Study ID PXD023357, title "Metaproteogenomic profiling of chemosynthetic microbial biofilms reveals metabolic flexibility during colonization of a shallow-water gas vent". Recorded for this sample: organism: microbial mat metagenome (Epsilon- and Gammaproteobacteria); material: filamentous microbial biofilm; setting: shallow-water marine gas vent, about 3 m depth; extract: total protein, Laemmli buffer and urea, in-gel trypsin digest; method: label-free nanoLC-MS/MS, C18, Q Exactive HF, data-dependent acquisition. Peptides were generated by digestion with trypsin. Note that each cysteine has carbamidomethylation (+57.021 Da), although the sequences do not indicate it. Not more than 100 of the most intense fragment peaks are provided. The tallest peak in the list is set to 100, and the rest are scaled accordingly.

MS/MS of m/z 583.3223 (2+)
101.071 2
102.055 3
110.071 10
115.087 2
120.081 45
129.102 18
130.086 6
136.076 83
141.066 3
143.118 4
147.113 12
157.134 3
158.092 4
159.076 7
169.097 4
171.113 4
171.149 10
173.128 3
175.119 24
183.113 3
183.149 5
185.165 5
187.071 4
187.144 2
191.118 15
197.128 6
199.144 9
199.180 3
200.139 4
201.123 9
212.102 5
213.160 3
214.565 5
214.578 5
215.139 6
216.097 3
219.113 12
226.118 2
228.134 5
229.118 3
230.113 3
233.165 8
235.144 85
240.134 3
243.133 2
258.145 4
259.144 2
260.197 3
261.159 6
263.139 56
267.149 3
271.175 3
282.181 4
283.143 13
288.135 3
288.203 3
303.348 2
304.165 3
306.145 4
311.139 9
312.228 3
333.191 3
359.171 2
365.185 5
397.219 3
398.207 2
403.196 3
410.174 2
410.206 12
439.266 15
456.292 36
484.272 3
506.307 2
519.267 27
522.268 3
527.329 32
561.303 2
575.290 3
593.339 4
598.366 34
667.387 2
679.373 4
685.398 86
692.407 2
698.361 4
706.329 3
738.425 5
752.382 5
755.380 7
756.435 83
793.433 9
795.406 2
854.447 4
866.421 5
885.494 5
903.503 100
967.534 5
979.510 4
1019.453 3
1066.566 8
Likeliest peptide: none found